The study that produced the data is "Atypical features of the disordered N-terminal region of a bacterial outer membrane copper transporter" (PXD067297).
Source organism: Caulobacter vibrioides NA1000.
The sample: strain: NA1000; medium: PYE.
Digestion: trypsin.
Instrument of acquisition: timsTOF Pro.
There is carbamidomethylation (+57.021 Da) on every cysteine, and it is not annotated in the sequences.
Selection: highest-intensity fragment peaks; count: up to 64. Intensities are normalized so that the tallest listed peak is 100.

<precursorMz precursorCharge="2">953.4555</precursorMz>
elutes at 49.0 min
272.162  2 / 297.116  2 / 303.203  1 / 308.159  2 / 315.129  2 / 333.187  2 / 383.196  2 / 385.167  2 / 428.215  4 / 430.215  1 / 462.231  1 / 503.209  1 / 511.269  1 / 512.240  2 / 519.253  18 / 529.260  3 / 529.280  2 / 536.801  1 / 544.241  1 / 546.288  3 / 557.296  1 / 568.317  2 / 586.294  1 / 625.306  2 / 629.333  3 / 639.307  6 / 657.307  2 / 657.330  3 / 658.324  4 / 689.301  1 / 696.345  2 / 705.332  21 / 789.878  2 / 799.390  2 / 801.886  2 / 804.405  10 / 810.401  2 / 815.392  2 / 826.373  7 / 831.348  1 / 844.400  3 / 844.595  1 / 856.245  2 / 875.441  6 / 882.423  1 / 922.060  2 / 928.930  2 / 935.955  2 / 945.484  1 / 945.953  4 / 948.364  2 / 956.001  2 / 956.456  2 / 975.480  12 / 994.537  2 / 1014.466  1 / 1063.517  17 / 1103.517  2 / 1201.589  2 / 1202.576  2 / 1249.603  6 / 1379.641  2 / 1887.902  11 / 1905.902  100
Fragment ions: 333.19 -> y3 +ASR; 462.23 -> y4 +E; 519.25 -> y5 +G; 705.33 -> y6 +W; 804.41 -> y7 +V; 875.44 -> y8 +A; 1063.52 -> y10 +ST; 1249.60 -> y11 +W; 625.31 -> y11^2; 315.13 -> b3 +QDA; 428.22 -> b4 +L; 529.26 -> b5 +T; 657.33 -> b6 +Q; 1201.59 -> b11; 297.12 -> b3-H2O; 512.24 -> b5-NH3; 639.31 -> b6-H2O; 826.37 -> b7-NH3; 1014.47 -> b9-NH3; 1905.90 -> precursor; 272.16 -> int TAV; 529.28 -> int LTQW
Match: QDALTQWSTAVWGEASR, 99%
Molecular formula: C83H124N24O28
Calculated mass: 1904.9017 Da
Precursor mass error: -2.7 ppm
Matched intensity: 68%
Bonds covered: 11 of 16
From protein: TonB-dependent receptor (CCNA_01203, A0A0H3C6R8)
Position in protein: 362-378
Protein's organism: Caulobacter vibrioides
Residues the ladder does not order: Q1-A3, S8-T9, A15-R17